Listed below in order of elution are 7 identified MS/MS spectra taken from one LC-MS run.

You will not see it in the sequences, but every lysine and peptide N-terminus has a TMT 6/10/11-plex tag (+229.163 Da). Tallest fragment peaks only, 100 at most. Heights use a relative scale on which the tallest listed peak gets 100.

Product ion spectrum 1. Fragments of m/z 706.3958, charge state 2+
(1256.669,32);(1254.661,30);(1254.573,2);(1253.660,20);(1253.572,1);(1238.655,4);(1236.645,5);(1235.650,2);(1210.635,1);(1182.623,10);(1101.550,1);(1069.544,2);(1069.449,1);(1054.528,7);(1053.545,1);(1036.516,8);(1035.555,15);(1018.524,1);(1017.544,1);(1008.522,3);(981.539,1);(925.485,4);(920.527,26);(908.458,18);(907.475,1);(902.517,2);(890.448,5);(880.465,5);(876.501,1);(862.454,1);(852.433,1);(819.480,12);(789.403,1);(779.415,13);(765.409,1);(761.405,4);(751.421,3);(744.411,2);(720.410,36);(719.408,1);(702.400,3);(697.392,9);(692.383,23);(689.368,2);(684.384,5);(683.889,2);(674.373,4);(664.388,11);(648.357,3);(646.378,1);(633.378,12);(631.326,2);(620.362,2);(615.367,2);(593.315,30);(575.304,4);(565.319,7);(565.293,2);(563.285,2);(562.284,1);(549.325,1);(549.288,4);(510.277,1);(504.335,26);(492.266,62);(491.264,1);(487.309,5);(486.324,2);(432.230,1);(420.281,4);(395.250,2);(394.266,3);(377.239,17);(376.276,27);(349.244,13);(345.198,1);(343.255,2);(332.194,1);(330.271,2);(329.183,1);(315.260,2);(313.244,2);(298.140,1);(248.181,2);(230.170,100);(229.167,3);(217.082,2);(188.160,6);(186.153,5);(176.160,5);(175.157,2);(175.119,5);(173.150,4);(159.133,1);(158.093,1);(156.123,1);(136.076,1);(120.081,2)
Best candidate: FDTVSEQK
Assignment confidence: confident
Runners-up: nothing close
Molecular formula: C57[13C]8H104N12[15N]2O20
Peaks accounted for: 120.08 immonium F, 217.08 DT internal, 230.17 whole tag, 349.24 a1, 376.28 y1, 377.24 b1, 486.32 y2-H2O, 487.31 y2-NH3, 492.27 b2, 504.34 y2, 565.32 a3, 575.30 b3-H2O, 593.32 b3, 615.37 y3-H2O, 633.38 y3, 664.39 a4, 674.37 b4-H2O, 692.38 b4, 697.39 parent-H2O^2, 702.40 y4-H2O, 720.41 y4, 751.42 a5, 761.41 b5-H2O, 779.42 b5, 819.48 y5, 880.47 a6, 890.45 b6-H2O, 902.52 y6-H2O, 908.46 b6, 920.53 y6, 1008.52 a7, 1017.54 y7-H2O, 1035.56 y7, 1036.52 b7
Further peaks fit a co-eluting peptide: DANTIYFQGR [z=2] - 175.12 y1, 631.33 b4, 744.41 b5, 907.48 b6, 1069.54 y9

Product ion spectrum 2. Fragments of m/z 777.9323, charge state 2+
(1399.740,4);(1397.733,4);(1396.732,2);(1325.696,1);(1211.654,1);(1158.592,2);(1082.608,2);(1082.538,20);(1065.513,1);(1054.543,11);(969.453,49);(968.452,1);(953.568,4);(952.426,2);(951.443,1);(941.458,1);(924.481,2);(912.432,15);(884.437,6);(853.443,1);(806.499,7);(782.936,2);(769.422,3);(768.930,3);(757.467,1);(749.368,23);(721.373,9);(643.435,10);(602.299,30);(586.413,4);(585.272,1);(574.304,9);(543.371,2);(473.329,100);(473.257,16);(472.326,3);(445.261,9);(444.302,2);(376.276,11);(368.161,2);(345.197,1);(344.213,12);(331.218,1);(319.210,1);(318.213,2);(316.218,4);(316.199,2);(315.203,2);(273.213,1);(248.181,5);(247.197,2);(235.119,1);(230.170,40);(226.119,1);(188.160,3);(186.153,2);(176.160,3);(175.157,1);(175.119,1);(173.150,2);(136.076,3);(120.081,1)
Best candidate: NEEFYGIPK
Assignment confidence: confident
Runners-up: nothing close
Molecular formula: C67[13C]8H113N13[15N]2O20
Species: Drosophila melanogaster
Peaks accounted for: 120.08 immonium F, 136.08 immonium Y, 230.17 whole tag, 316.22 a1, 344.21 b1, 368.16 FYG internal, 376.28 y1, 445.26 a2, 473.26 b2, 473.33 y2, 574.30 a3, 585.27 b3-NH3, 586.41 y3, 602.30 b3, 643.44 y4, 721.37 a4, 749.37 b4, 768.93 parent-H2O^2, 769.42 parent-NH3^2, 806.50 y5, 884.44 a5, 912.43 b5, 941.46 a6, 951.44 b6-H2O, 952.43 b6-NH3, 953.57 y6, 969.45 b6, 1054.54 a7, 1065.51 b7-NH3, 1082.54 b7, 1082.61 y7, 1211.65 y8

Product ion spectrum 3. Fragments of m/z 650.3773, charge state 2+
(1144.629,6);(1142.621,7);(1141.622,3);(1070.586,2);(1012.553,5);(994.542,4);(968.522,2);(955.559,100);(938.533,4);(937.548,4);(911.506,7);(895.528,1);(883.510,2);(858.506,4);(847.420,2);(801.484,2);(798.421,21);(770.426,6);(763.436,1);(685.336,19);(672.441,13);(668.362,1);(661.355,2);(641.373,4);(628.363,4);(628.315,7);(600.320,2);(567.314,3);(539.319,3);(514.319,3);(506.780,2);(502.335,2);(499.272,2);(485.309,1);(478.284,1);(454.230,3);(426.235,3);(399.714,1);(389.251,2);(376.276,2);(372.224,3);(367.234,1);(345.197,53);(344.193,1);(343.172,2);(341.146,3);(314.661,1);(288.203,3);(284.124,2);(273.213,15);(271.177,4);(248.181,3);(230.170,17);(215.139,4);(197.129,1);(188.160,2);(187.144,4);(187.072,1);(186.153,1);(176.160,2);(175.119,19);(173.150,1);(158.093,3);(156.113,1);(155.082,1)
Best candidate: DPGEGLLTLR
Assignment confidence: confident
Runners-up: nothing close
Molecular formula: C54[13C]4H99N14[15N]O18
Peaks accounted for: 155.08 PG internal, 158.09 y1-NH3, 175.12 y1, 187.07 GE internal, 187.14 LT-CO internal, 197.13 LT-H2O internal, 215.14 LT internal, 230.17 whole tag, 271.18 y2-NH3, 284.12 PGE internal, 288.20 y2, 341.15 PGEG internal, 345.20 b1, 372.22 y3-NH3, 389.25 y3, 454.23 PGEGL internal, 478.28 y9^2, 485.31 y4-NH3, 499.27 b3, 502.34 y4, 567.31 PGEGLL internal, 600.32 a4, 628.32 b4, 641.37 parent-H2O^2, 672.44 y6, 685.34 b5, 770.43 a6, 798.42 b6, 801.48 y7, 858.51 y8, 883.51 a7, 911.51 b7, 937.55 y9-H2O, 938.53 y9-NH3, 955.56 y9, 994.54 b8-H2O, 1012.55 b8

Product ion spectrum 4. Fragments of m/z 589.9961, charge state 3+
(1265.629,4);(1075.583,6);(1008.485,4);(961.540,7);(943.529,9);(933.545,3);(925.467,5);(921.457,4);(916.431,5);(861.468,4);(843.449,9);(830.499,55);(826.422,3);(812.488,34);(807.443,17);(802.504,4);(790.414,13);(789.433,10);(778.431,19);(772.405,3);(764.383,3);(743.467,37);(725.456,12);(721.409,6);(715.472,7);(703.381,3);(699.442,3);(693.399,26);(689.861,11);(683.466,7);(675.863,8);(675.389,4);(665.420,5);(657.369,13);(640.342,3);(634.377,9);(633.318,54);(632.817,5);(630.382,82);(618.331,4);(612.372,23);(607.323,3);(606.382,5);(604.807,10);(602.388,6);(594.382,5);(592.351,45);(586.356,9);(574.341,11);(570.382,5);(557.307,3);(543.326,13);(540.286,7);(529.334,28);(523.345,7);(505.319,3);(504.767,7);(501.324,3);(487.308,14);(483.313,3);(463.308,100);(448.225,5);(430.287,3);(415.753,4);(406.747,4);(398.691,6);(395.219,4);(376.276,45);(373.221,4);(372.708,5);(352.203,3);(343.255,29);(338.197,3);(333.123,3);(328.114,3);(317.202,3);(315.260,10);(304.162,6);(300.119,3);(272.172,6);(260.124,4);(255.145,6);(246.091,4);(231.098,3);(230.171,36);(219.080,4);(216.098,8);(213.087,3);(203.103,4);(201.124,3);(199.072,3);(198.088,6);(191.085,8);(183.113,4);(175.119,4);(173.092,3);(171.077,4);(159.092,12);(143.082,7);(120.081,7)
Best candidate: IWTISMNTESK
Assignment confidence: confident
Runners-up: nothing close
Molecular formula: C73[13C]8H132N16[15N]2O23S
Species: Drosophila melanogaster
Peaks accounted for: 159.09 immonium W, 183.11 IS-H2O internal, 191.09 SM-CO internal, 198.09 NT-H2O internal, 201.12 IS internal, 203.10 TE-CO internal, 213.09 TE-H2O internal, 216.10 NT internal, 219.08 SM internal, 230.17 whole tag, 231.10 TE internal, 246.09 MN internal, 315.26 a1, 333.12 SMN internal, 338.20 y4-H2O^2, 343.26 b1, 376.28 y1, 395.22 y5-H2O^2, 463.31 y2, 529.33 b2, 574.34 y3-H2O, 592.35 y3, 602.39 a3, 612.37 b3-H2O, 630.38 b3, 675.39 y4-H2O, 693.40 y4, 715.47 a4, 725.46 b4-H2O, 743.47 b4, 789.43 y5-H2O, 790.41 y5-NH3, 802.50 a5, 807.44 y5, 812.49 b5-H2O, 830.50 b5, 921.46 y6-NH3, 933.55 a6, 943.53 b6-H2O, 961.54 b6, 1008.49 y7-NH3, 1075.58 b7
Further peaks fit a co-eluting peptide: SLGFSGM[Oxidation]WNGLTPR [z=3] - 175.12 y1, 272.17 y2, 373.22 y3, 430.29 b2, 487.31 b3, 543.33 y5, 634.38 b4, 657.37 y6, 721.41 b5, 778.43 b6, 843.45 y7, 925.47 b7

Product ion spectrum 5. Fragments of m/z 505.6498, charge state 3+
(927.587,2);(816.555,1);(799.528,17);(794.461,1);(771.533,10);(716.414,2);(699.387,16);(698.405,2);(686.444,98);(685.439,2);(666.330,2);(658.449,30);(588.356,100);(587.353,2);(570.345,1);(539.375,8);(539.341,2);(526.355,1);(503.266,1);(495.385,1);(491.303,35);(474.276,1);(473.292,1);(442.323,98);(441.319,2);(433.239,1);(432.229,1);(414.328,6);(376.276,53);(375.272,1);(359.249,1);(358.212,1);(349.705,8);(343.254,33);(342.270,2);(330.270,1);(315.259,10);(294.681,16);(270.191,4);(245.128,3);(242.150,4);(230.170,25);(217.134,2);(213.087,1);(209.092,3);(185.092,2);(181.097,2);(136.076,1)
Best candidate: IVPFLQPDK
Assignment confidence: confident
Runners-up: nothing close
Molecular formula: C67[13C]8H121N13[15N]2O17
Species: Drosophila melanogaster
Peaks accounted for: 185.09 PD-CO internal, 213.09 PD internal, 217.13 PF-CO internal, 230.17 whole tag, 242.15 LQ internal, 245.13 PF internal, 294.68 y3^2, 315.26 a1, 343.25 b1, 349.71 y4-H2O^2, 358.21 PFL internal, 359.25 y1-NH3, 376.28 y1, 414.33 a2, 442.32 b2, 473.29 y2-H2O, 474.28 y2-NH3, 491.30 y2, 539.38 b3, 570.35 y3-H2O, 588.36 y3, 658.45 a4, 686.44 b4, 698.41 y4-H2O, 699.39 y4-NH3, 716.41 y4, 771.53 a5, 799.53 b5, 927.59 b6

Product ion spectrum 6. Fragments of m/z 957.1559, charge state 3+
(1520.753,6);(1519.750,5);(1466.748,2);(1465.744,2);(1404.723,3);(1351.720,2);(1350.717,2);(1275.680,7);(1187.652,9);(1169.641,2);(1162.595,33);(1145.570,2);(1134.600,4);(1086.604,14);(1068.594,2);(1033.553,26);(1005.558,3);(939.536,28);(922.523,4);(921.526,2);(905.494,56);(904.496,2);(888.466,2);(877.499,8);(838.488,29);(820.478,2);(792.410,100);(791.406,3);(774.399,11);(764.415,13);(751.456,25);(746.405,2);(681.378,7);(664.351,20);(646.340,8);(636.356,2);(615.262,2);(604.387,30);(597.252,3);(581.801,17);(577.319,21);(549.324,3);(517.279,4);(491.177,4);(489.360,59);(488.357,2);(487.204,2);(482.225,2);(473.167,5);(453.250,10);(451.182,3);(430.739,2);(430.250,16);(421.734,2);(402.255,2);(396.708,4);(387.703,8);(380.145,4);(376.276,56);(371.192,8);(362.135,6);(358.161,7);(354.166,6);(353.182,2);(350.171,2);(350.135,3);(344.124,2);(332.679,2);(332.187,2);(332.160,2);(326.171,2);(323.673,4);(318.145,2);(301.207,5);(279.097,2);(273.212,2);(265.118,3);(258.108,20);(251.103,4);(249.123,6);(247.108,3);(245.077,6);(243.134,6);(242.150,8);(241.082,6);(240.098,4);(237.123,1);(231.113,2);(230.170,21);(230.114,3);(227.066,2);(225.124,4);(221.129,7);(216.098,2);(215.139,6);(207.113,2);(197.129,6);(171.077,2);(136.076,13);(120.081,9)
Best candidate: AEFSQIQEIEDYTFTSFDIK
Assignment confidence: confident
Runners-up: nothing close
Molecular formula: C126[13C]8H199N25[15N]2O42
Species: Drosophila melanogaster
Peaks accounted for: 120.08 immonium F, 136.08 immonium Y, 215.14 EI-CO internal, 216.10 SQ internal, 221.13 TF-CO internal, 225.12 EI-H2O internal, 227.07 ED-H2O internal, 230.11 QE-CO internal, 230.17 whole tag, 231.11 TF-H2O internal, 237.12 YT-CO internal, 240.10 QE-H2O internal, 242.15 QI internal, 243.13 EI internal, 245.08 ED internal, 247.11 YT-H2O internal, 249.12 TF internal, 251.10 DY-CO internal, 258.11 QE internal, 265.12 YT internal, 273.21 a1, 279.10 DY internal, 301.21 b1, 332.16 TFT-H2O internal, 350.14 SFD internal, 350.17 TFT internal, 353.18 IQE-H2O internal, 358.16 IED internal, 362.14 DYT-H2O internal, 371.19 IQE internal, 376.28 y1, 380.15 DYT internal, 402.26 a2, 430.25 b2, 451.18 TSFD internal, 487.20 EIED internal, 489.36 y2, 549.32 a3, 577.32 b3, 604.39 y3, 636.36 a4, 646.34 b4-H2O, 664.35 b4, 751.46 y4, 764.42 a5, 774.40 b5-H2O, 792.41 b5, 820.48 y5-H2O, 838.49 y5, 877.50 a6, 888.47 b6-NH3, 905.49 b6, 921.53 y6-H2O, 939.54 y6, 1005.56 a7, 1033.55 b7, 1068.59 y7-H2O, 1086.60 y7, 1134.60 a8, 1145.57 b8-NH3, 1162.60 b8, 1169.64 y8-H2O, 1187.65 y8, 1275.68 b9, 1350.72 y9, 1351.72 y9+i, 1404.72 b10, 1465.74 y10, 1466.75 y10+i, 1519.75 b11, 1520.75 b11+i

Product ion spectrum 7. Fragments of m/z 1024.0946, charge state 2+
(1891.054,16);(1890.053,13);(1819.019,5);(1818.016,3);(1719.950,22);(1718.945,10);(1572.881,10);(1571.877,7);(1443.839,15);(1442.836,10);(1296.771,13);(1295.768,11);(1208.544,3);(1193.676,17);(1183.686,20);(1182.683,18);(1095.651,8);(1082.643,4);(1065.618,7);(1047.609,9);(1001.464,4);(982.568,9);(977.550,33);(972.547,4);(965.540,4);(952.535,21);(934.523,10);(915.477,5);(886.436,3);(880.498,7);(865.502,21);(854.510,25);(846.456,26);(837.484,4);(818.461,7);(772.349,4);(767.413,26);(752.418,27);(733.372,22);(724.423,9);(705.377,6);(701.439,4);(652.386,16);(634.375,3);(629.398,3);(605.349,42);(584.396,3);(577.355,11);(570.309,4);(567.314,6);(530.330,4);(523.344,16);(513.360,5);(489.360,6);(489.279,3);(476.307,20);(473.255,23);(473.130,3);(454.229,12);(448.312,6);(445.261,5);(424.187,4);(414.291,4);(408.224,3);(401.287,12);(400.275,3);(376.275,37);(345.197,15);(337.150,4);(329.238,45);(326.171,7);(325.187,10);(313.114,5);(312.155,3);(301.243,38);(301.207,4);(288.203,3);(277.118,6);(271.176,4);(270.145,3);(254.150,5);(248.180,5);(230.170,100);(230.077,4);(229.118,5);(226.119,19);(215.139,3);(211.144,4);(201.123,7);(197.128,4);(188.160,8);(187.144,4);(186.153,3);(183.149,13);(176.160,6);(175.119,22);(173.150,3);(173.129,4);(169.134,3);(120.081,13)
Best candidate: VFEFLSLQPQVELLR
Assignment confidence: confident
Runners-up: nothing close
Molecular formula: C94[13C]4H156N21[15N]O25
Species: Drosophila melanogaster
Peaks accounted for: 120.08 immonium F, 175.12 y1, 230.17 whole tag, 271.18 y2-NH3, 288.20 y2, 301.24 a1, 325.19 PQV internal, 329.24 b1, 401.29 y3, 424.19 FEF internal, 448.31 a2, 454.23 PQVE internal, 476.31 b2, 530.33 y4, 567.31 PQVEL internal, 577.36 a3, 605.35 b3, 629.40 y5, 724.42 a4, 752.42 b4, 837.48 y7-NH3, 854.51 y7, 865.50 b5, 934.52 b6-H2O, 952.54 b6, 965.54 y8-NH3, 982.57 y8, 1047.61 b7-H2O, 1065.62 b7, 1095.65 y9, 1182.68 y10, 1183.69 y10+i, 1193.68 b8, 1295.77 y11, 1296.77 y11+i, 1442.84 y12, 1443.84 y12+i, 1571.88 y13, 1572.88 y13+i, 1718.95 y14

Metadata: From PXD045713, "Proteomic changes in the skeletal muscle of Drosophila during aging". The analysed material came from Drosophila melanogaster. Recorded for this sample: run type: fraction series; strain: w1118; material: thorax (skeletal muscle), male; mixed conditions: age 1 week and 8 weeks; fraction: 15. Cleaved with trypsin. The instrument in this experiment was Orbitrap Fusion; ions were fragmented by HCD.